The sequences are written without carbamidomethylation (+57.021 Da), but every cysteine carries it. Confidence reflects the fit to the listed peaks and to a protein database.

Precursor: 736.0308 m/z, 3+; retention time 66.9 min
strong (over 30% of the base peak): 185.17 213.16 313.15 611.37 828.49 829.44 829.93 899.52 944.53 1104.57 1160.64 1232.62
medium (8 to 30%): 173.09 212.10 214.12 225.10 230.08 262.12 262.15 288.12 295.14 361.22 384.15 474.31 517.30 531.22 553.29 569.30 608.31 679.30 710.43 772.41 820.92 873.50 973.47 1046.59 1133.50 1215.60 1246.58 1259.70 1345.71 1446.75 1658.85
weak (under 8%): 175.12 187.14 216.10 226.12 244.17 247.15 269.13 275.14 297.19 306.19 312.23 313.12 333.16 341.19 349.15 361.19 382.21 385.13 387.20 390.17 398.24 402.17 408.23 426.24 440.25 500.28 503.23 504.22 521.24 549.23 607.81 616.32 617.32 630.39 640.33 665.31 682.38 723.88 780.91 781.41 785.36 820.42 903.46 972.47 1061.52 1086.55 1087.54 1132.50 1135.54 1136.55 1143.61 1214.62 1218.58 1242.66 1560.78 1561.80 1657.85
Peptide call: TADGGFPNTIQCAYVHLVSR - confident, 99%
Explained intensity: 44%; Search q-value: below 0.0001; Protein: Kallikrein-6 (KLK6, A0A6J2EVS8); Species: Zalophus californianus
Annotation: 175.12 is y1 | 262.15 is y2 | 361.22 is y3 | 474.31 is y4 | 611.37 is y5 | 306.19 is y5^2 | 710.43 is y6 | 873.50 is y7 | 944.53 is y8 | 1104.57 is y9 | 1232.62 is y10 | 1345.71 is y11 | 1446.75 is y12 | 723.88 is y12^2 | 780.91 is y13^2 | 1657.85 is y14 | 173.09 is b2 | 288.12 is b3 | 549.23 is b6 | 1086.55 is y9-H2O | 1087.54 is y9-NH3 | 1214.62 is y10-H2O | 1215.60 is y10-NH3 | 607.81 is y10-H2O^2 | 608.31 is y10-NH3^2 | 820.42 is y14-H2O^2 | 820.92 is y14-NH3^2 | 384.15 is b5-H2O | 531.22 is b6-H2O | 521.24 is a6 | 230.08 is DGG internal | 262.12 is GGF internal | 295.14 is PNT-H2O internal | 313.15 is PNT internal | 426.24 is PNTI internal | 503.23 is TIQC internal | 781.41 is y13^2 13C | 1658.85 is y14 13C
Another precursor seems to contribute: LVVNFAPTIQEIK, charge 2, m/z 736.43; its peaks: 213.16 is b2 | 312.23 is b3 | 517.30 is y4 | 630.39 is y5 | 828.49 is y7 | 899.52 is y8 | 1046.59 is y9 | 1160.64 is y10 | 1259.70 is y11

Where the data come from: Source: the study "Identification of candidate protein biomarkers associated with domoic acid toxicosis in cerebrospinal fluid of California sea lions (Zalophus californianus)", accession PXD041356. In terms of species, the sample is from Zalophus californianus. Proteomics of cerebrospinal fluid from stranded California sea lions to find candidate biomarkers of domoic acid toxicosis. Animals were grouped as acute toxicosis (n=8), chronic toxicosis (n=19) or no toxicosis (n=13), with 40 post-mortem CSF samples analysed label-free. Experimental condition: material: cerebrospinal fluid; setting: stranded animals in rehabilitation, collected post-mortem. The peptides result from digestion with trypsin. The peptides were measured on Orbitrap Fusion Lumos.